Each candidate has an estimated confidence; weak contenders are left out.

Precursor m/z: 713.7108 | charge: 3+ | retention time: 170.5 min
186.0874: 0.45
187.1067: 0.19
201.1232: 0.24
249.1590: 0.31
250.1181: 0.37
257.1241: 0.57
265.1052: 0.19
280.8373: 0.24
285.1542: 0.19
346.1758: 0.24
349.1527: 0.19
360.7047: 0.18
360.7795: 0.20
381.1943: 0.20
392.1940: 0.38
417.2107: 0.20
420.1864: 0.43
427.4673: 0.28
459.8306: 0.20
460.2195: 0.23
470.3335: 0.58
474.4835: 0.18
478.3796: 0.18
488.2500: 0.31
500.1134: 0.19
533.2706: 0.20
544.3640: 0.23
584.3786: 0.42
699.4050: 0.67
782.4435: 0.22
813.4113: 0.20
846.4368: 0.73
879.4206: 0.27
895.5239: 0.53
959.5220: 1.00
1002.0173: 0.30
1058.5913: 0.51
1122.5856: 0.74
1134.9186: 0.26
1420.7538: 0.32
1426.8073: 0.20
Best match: AANYLSVGQIYLM[+15.9949]DNPLLK (99%)
PTMs: oxidation on M13 | Theoretical neutral mass: 2138.1082 Da | Intensity explained: 62% | Backbone bonds with an ion: 10 of 18 | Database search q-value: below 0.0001 | From protein: Probable phosphoketolase (CT1524, Q8KCA0) | Location: 22-40 | Protein's organism: Chlorobaculum tepidum | Observed mass: 2138.111 Da
Matched peaks:
186.0874: 0.45 AN internal
187.1067: 0.19 SV internal
201.1232: 0.24 LS internal
249.1590: 0.31 n/a
250.1181: 0.37 n/a
257.1241: 0.57 b3
265.1052: 0.19 n/a
280.8373: 0.24 n/a
285.1542: 0.19 VGQ internal
346.1758: 0.24 n/a
349.1527: 0.19 ANY internal
360.7047: 0.18 n/a
360.7795: 0.20 n/a
381.1943: 0.20 n/a
392.1940: 0.38 a4
417.2107: 0.20 n/a
420.1864: 0.43 b4
427.4673: 0.28 n/a
459.8306: 0.20 n/a
460.2195: 0.23 n/a
470.3335: 0.58 y4
474.4835: 0.18 n/a
478.3796: 0.18 n/a
488.2500: 0.31 n/a
500.1134: 0.19 n/a
533.2706: 0.20 b5
544.3640: 0.23 n/a
584.3786: 0.42 y5
699.4050: 0.67 y6
782.4435: 0.22 y7-CH4SO
813.4113: 0.20 n/a
846.4368: 0.73 y7
879.4206: 0.27 n/a
895.5239: 0.53 y8-CH4SO
959.5220: 1.00 y8
1002.0173: 0.30 n/a
1058.5913: 0.51 y9-CH4SO
1122.5856: 0.74 y9
1134.9186: 0.26 n/a
1420.7538: 0.32 y12
1426.8073: 0.20 n/a

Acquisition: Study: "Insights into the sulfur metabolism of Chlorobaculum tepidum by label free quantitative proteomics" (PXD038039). In terms of species, the sample is from Chlorobaculum tepidum TLS. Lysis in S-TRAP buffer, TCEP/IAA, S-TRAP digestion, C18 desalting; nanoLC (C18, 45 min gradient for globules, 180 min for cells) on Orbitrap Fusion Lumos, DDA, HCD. Experimental condition: material: whole cell lysate; time: 40 hours post incubation. The sample was digested using trypsin. Which fragmentation method? HCD.